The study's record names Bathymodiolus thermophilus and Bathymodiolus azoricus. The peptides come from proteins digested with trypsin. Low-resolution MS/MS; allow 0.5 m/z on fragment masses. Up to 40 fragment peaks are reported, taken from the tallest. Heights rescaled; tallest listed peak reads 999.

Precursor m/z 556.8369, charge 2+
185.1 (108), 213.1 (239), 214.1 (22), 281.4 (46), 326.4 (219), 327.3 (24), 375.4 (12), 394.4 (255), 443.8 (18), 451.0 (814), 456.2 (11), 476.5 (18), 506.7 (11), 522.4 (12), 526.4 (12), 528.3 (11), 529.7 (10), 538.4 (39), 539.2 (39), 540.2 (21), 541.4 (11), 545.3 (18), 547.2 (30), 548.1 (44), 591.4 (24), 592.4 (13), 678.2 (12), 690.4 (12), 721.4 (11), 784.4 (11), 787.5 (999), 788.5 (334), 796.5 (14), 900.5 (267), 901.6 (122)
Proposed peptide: LVLPVDTSIR
Assignment confidence: very high
Formula: C50H89N13O15
Monoisotopic mass: 1111.6601 Da
Intensity explained: 89%
Bond coverage: 3 of 9
Neutral mass: 1111.659 Da
Order not shown by the fragments: L1-V2, P4-V5, D6-R10
What each peak is: 185.1 is a2; 213.1 is b2; 326.4 is b3; 394.4 is y7++; 451.0 is y8++; 548.1 is precursor-H2O++; 591.4 is y5; 592.4 is y5 M+1; 787.5 is y7; 788.5 is y7 M+1; 900.5 is y8; 901.6 is y8 M+1